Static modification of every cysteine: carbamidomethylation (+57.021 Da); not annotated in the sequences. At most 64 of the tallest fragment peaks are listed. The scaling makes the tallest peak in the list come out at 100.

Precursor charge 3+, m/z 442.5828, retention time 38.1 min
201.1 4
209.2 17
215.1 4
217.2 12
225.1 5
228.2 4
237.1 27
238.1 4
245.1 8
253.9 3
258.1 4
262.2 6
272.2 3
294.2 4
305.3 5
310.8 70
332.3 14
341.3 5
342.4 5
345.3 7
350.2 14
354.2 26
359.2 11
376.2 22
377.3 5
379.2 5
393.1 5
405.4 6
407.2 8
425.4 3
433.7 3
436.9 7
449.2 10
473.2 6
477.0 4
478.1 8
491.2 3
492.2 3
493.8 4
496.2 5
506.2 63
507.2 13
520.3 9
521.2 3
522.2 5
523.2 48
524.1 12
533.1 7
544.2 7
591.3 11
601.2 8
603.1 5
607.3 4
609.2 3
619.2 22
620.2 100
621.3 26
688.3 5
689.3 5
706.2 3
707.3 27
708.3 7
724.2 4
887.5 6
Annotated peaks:
- 376.2: y3
- 523.2: y4
- 620.2: y5
- 707.3: y6
- 354.2: y6^2
- 237.1: b2
- 350.2: b3
- 449.2: b4
- 506.2: b5
- 619.2: b6
- 359.2: y3-NH3
- 688.3: b7-H2O
- 209.2: a2
- 377.3: y3 iso1
- 507.2: b5 iso1
- 524.1: y4 iso1
- 621.3: y5 iso1
- 708.3: y6 iso1
Hits:
1. HVLVGISPFNSR (0.99)
Modifications: none; Calculated mass: 1324.7252 Da; Precursor error: +1.1 ppm; Matched intensity: 59%; Backbone bonds with an ion: 8 of 11; Protein: Cyclo(L-leucyl-L-leucyl) synthase (yvmC, O34351); Organism: Bacillus subtilis; Measured neutral mass: 1324.727 Da

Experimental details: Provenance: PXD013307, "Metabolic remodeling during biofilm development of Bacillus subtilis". Organism: Bacillus subtilis subsp. subtilis NCIB 3610 = ATCC 6051 = DSM 10. The sample: strain: NCIB 3610; material: pellicle biofilm cells; time: 28 h. Digestion enzyme: trypsin. Precursor fragmentation: HCD. Fragment m/z values are accurate only to about 0.5.